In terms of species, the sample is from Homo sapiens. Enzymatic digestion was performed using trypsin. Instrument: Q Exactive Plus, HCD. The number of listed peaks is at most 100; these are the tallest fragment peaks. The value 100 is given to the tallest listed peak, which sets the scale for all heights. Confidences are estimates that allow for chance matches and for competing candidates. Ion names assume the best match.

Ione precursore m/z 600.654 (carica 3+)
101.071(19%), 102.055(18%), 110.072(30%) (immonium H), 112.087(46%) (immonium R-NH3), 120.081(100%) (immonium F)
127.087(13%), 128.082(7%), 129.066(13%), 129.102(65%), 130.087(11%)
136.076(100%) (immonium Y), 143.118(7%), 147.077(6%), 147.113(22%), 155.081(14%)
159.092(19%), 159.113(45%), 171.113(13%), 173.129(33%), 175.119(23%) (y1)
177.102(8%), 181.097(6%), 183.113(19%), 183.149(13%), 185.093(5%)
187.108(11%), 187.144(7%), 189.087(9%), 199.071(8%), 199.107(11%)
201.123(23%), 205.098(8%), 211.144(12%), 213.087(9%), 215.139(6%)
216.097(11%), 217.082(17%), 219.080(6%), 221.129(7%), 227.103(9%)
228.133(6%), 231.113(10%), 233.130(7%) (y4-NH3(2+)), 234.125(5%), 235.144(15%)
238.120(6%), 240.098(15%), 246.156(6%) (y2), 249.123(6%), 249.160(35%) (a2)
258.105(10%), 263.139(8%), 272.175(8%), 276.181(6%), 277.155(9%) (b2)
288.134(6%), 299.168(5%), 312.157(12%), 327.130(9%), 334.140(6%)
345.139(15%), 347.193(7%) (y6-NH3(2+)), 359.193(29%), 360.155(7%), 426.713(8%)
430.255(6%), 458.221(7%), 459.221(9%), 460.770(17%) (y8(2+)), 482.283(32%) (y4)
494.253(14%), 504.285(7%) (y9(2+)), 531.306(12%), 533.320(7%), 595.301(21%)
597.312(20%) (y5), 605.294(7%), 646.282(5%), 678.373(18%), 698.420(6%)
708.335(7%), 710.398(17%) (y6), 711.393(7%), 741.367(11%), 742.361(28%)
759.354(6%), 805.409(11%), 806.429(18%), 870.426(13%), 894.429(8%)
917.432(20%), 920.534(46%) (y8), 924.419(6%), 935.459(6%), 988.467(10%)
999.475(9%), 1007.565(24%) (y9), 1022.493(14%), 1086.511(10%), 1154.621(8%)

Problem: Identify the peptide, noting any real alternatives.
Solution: LYGPTNFSPIIN[Deamidated]HVAR
How sure: 99%